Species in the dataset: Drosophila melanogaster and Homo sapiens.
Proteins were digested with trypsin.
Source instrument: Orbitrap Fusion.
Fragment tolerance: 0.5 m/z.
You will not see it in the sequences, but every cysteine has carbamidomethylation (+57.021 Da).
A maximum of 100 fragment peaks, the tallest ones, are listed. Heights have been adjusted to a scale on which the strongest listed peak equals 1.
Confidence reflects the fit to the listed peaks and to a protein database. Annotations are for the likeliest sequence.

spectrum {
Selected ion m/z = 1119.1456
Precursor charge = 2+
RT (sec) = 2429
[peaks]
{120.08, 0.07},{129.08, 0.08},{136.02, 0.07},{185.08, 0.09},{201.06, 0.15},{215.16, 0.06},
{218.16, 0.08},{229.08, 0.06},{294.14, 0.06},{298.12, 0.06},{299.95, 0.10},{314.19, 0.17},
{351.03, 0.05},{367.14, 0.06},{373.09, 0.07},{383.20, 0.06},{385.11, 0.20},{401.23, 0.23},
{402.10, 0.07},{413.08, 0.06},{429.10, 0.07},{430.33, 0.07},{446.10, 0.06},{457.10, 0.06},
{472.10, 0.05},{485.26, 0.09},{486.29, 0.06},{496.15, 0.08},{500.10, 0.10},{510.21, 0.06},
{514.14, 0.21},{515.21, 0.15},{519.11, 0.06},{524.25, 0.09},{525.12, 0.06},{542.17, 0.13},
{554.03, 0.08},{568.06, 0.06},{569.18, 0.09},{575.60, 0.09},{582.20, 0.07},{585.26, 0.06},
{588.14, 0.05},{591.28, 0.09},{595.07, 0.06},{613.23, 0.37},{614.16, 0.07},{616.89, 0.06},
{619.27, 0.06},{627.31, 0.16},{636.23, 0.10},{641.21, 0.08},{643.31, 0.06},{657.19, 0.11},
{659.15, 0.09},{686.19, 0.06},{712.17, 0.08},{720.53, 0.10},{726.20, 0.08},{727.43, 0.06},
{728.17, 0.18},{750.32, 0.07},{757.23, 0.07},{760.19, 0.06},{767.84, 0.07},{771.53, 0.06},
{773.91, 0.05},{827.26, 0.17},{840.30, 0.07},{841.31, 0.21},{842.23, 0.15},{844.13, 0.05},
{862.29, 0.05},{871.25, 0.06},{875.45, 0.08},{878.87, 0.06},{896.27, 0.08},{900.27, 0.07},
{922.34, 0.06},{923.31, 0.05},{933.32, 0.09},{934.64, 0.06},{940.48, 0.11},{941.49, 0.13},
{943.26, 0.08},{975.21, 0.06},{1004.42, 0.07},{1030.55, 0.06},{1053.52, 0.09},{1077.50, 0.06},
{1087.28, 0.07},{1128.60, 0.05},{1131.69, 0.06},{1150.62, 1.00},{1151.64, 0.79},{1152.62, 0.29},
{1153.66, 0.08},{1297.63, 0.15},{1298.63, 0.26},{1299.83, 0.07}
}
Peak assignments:
1150.62 → y11
1151.64 → y11+i
613.23 → b6
514.14 → b5
841.31 → b8
385.11 → b4
314.19 → b3
1297.63 → y12
201.06 → y2-NH3
940.48 → b9
1053.52 → y10
185.08 → b2
218.16 → y2
496.15 → b5-H2O
129.08 → y1-H2O
614.16 → b6+i
120.08 → Imm-F
643.31 → y6
367.14 → b4-H2O
585.26 → a6
922.34 → b9-H2O
Candidate: LAEAEVLDVFPPVTLQLLAAK
Certainty: very high
Modifications: none; Formula: C105H173N23O30; Error: +2.1 ppm; Intensity explained: 39%; Bond coverage: 11 of 20; Protein's organism: Drosophila melanogaster; Observed mass: 2236.277 Da; Stretches of unproven order: L1-A2, L7-D8, P12-L15, Q16-A19, A20-K21